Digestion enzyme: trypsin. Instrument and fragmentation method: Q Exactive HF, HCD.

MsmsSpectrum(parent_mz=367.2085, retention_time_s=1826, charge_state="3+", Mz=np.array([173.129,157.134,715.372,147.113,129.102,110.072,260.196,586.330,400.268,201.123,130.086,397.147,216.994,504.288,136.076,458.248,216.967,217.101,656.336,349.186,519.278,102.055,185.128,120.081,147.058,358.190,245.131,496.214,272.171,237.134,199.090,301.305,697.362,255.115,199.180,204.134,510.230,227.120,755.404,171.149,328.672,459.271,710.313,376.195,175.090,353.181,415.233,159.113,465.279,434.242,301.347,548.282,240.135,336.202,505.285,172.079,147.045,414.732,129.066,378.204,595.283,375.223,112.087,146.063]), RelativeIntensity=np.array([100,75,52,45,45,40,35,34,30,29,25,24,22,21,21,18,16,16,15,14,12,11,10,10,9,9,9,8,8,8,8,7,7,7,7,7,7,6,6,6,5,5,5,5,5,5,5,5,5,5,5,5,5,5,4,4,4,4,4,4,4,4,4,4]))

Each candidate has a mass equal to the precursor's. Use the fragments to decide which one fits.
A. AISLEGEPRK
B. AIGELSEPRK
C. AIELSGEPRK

A = AISLEGEPRK. How many b and y ions match? 8 for A, 4 for B and 5 for C.

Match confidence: 0.99
Fragment ions: 102.055 -> immonium E; 112.087 -> immonium R-NH3; 129.102 -> y1-H2O; 130.086 -> y1-NH3; 147.113 -> y1; 157.134 -> a2; 185.128 -> b2; 349.186 -> y6-H2O++; 358.190 -> y6++; 400.268 -> y3; 414.732 -> y7++; 458.248 -> y8++; 586.330 -> y5; 697.362 -> y6-H2O; 715.372 -> y6